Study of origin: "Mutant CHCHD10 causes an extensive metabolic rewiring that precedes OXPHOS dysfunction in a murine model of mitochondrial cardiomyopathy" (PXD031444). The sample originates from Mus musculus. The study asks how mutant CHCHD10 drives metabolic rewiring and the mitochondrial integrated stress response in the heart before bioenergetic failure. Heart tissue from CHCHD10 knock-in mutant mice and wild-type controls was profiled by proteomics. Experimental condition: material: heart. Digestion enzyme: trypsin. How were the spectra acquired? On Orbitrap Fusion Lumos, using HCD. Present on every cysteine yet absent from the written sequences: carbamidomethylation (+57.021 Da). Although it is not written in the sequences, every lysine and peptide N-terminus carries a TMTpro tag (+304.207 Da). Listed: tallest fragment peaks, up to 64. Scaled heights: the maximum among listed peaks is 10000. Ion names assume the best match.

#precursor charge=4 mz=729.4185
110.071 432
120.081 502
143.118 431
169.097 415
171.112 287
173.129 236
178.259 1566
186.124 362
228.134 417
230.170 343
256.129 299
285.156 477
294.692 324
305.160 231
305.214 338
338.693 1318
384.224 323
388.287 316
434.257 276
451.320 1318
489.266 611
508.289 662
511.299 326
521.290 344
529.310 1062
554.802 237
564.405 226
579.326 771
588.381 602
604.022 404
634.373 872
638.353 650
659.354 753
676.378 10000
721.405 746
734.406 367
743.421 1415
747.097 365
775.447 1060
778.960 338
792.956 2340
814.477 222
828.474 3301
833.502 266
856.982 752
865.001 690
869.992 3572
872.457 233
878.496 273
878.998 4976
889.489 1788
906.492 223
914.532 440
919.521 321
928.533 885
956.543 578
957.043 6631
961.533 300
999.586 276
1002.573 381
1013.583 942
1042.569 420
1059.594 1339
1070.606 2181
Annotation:
- y4, 508.289
- y5, 579.326
- y6, 676.378
- y6^2, 338.693
- y7, 775.447
- y8, 889.489
- y9, 1002.573
- y10, 1059.594
- b1, 434.257
- b2, 521.290
- b3, 634.373
- b4, 721.405
- b6, 906.492
- b10^2, 638.353
- b12^2, 743.421
- b13^2, 792.956
- b14^2, 828.474
- b15^2, 878.998
- b16^2, 928.533
- b17^2, 957.043
- b18^2, 1013.583
- b19^2, 1070.606
- y2-17, 305.160
- y6-17, 659.354
- y8-17, 872.457
- y10-17, 1042.569
- b15-18^2, 869.992
- b16-18^2, 919.521
- a6, 878.496
- VA-28 internal, 143.118
- PA internal, 169.097
- VA internal, 171.112
- LN internal, 228.134
- PAS internal, 256.129
- GLN internal, 285.156
- VGLN internal, 384.224
- PASVR internal, 511.299
- immonium F, 120.081
- cleaved tag, 305.214
Sequences that fit:
1) ESLSGQAAARPLVATVGLNVPASVRF, probability 0.99
Elemental formula: C123[13C]7H217N35[15N]2O38
Theoretical neutral mass: 2913.6361 Da
Bond coverage: 17 of 25
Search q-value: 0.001
Protein match: Cytochrome b-c1 complex subunit Rieske, mitochondrial (Uqcrfs1, Q9CR68)
Position in protein: 53-78
Cleavage: one end was not made by the enzyme
Order taken from the database: G5-Q6, A7-R10, P11-L12, S23-F26